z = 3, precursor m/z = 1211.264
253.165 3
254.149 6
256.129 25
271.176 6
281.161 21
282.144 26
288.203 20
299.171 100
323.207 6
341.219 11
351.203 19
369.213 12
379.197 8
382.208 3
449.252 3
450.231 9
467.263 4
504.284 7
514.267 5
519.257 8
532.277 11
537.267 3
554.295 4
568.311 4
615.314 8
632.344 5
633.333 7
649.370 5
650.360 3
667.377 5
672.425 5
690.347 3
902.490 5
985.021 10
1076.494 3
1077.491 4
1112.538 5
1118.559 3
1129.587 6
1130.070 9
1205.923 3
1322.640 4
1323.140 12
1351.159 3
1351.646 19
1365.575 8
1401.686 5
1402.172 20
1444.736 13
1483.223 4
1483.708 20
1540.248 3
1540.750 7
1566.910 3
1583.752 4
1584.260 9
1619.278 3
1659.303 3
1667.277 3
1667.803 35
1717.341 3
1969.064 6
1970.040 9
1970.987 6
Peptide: QAVPASIYTGPSSDSSDAPSRIPSAASETEALAELR
Reliability: fairly high
Explained intensity: 55%
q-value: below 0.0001
Neutral mass: 3630.770 Da
Order not fixed by the main ion series: Q1-V3, P4-A5, P11-D14, S15-D17, A18-I22, P23-A26, S27-E28, T29-E34, L35-R36
Identified fragments:
m/z 299.171: b3
m/z 282.144: b3-NH3
m/z 256.129: internal PAS
m/z 281.161: b3-H2O
m/z 288.203: y2
m/z 1444.736: y14
m/z 1323.140: y26++ 13C
m/z 369.213: internal PASI
m/z 532.277: internal PASIY
m/z 985.021: y19++
m/z 450.231: b5-NH3
m/z 379.197: b4-NH3
m/z 271.176: a3
m/z 1969.064: y19
m/z 1129.587: y22++
m/z 902.490: y8
m/z 667.377: b7
m/z 649.370: b7-H2O
m/z 1401.686: y28++
m/z 1322.640: y26++
m/z 1483.223: y29++
m/z 554.295: b6
m/z 467.263: b5
m/z 1667.277: y33++
m/z 1351.159: y27++
m/z 1118.559: y10
m/z 537.267: b6-NH3
m/z 650.360: b7-NH3
m/z 449.252: b5-H2O

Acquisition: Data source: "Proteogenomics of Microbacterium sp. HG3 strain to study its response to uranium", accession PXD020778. organism=Microbacterium sp. Conditions of this sample: strain: HG3. Cleaved with trypsin. The instrument was Q Exactive HF.